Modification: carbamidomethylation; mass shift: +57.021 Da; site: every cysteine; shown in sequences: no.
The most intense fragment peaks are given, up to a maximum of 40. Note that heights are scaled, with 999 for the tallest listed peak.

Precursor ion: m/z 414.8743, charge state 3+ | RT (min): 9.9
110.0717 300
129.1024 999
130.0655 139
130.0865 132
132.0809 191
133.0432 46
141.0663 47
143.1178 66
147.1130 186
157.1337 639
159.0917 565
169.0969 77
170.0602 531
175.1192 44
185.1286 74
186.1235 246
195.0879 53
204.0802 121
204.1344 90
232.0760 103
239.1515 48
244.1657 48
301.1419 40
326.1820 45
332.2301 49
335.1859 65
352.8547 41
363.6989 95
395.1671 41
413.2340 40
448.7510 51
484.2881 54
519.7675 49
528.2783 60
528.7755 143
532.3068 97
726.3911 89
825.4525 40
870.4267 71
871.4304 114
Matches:
* WCAVGHAEKGK | 0.99
PTMs: only the fixed ones; Chemical formula: C54H83N17O15S; Order taken from the database: W1-C2, A7-E8
Labelled peaks:
| m/z | ion |
|---|---|
| 147.1130 | y_1 |
| 204.1344 | y_2 |
| 332.2301 | y_3 |
| 532.3068 | y_5 |
| 335.1859 | y_6²⁺ |
| 726.3911 | y_7 |
| 363.6989 | y_7²⁺ |
| 825.4525 | y_8 |
| 413.2340 | y_8²⁺ |
| 448.7510 | y_9²⁺ |
| 129.1024 | y_1-H2O |
| 130.0865 | y_1-NH3 |
| 186.1235 | y_2-H2O |
| 326.1820 | y_6-H2O²⁺ |
| 519.7675 | y_10-H2O²⁺ |
| 395.1671 | internal-GHAE |
| 110.0717 | immonium H |
| 133.0432 | immonium C(cam) |
| 159.0917 | immonium W |

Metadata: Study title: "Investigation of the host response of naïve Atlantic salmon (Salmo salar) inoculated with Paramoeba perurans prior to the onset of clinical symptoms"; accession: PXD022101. The sample analysed here came from Salmo salar. The sample: material: blood serum. The digestion used trypsin. Instrument: Q Exactive, HCD.